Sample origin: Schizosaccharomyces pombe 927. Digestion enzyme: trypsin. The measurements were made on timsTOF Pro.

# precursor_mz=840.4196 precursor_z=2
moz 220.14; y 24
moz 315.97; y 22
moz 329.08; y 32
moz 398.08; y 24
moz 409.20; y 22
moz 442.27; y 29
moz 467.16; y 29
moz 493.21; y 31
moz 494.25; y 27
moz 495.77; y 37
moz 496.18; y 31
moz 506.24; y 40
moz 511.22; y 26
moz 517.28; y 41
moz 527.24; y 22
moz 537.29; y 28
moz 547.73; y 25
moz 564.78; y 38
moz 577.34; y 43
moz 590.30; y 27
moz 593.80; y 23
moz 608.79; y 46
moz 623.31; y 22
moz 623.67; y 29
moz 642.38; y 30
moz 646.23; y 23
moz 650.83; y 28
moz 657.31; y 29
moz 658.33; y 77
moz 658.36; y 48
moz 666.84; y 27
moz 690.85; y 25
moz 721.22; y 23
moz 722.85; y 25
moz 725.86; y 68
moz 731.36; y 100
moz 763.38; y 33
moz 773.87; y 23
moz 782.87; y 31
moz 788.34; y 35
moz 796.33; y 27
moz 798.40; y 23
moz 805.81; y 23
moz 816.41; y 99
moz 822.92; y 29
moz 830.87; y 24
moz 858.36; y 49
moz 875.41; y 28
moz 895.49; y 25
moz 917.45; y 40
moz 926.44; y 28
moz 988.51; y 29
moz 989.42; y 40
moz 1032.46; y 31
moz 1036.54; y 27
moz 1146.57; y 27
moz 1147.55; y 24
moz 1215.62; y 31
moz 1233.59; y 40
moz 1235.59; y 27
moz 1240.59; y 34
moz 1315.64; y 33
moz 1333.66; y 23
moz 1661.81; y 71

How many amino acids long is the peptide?
The peptide is 16 residues long.

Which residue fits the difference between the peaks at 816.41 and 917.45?
The step is 101.04; threonine (T) has residue mass 101.05 and matches it.

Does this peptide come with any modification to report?
Nope.

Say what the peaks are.
442.27 b4, 564.78 b11-H2O(2+), 608.79 b12-NH3(2+), 666.84 b13(2+), 722.85 b14-NH3(2+), 731.36 b14(2+), 763.38 y7, 798.40 b8-H2O, 816.41 b8, 917.45 b9, 1146.57 b11, 1233.59 b12, 1315.64 b13-NH3

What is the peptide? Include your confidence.
AKLESESATTQSVETV
Reliability: firm, 99%
Lower-ranked matches: nothing close

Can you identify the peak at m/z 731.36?
For m/z 731.36, the assignment is b14(2+): the first 14 residues (AKLESESATTQSVE), charge 2+.

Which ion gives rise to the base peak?
mz=731.36; ion=b14(2+); description=the first 14 residues (AKLESESATTQSVE), charge 2+

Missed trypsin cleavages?
n = 1; after K2.

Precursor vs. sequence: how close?
The computed m/z is 840.4203; the error is therefore -0.9 ppm.